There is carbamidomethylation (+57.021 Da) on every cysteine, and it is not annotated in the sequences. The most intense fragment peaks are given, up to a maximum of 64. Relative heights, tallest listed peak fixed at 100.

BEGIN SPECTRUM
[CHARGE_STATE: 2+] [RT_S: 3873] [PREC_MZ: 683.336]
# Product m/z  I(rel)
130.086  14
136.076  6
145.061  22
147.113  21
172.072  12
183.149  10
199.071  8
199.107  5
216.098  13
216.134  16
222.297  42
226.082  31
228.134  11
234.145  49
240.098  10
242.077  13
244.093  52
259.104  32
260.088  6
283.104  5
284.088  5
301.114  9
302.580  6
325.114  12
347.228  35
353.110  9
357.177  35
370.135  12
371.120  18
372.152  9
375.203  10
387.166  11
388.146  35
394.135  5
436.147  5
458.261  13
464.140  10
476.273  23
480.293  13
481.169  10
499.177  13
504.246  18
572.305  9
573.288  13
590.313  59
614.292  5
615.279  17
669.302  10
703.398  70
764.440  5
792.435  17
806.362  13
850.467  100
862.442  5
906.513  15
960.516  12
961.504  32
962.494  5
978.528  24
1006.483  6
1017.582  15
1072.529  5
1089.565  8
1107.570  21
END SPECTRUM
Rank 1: SGNEQFLNELSK
How sure: very strong
Formula: C58H92N16O22 | Monoisotopic mass: 1364.6572 Da | Intensity explained: 75% | Protein: Dolichyl-diphosphooligosaccharide--protein glycosyltransferase 48 kDa subunit (KK1_012335, A0A151TG75) | Observed mass: 1364.657 Da
Annotation:
- y1, 147.113
- y2, 234.145
- y3, 347.228
- y4, 476.273
- y5, 590.313
- y6, 703.398
- y7, 850.467
- y8, 978.528
- y9, 1107.570
- b2, 145.061
- b3, 259.104
- b4, 388.146
- y1-NH3, 130.086
- y2-H2O, 216.134
- y4-H2O, 458.261
- y5-H2O, 572.305
- y5-NH3, 573.288
- y8-H2O, 960.516
- y8-NH3, 961.504
- y9-H2O, 1089.565
- b3-NH3, 242.077
- b4-H2O, 370.135
- b4-NH3, 371.120
- b5-NH3, 499.177
- int GN, 172.072
- int NE-CO, 216.098
- int NE-H2O, 226.082
- int LN, 228.134
- int NE, 244.093
- int GNE-H2O, 283.104
- int GNE, 301.114
- int LNE, 357.177
- int NEQ, 372.152
- int FLN, 375.203
- int FLNE, 504.246

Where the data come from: The sample originates from Cajanus cajan. Sample details: material: leaf. The proteins were cleaved with trypsin. Instrument used: Q Exactive HF.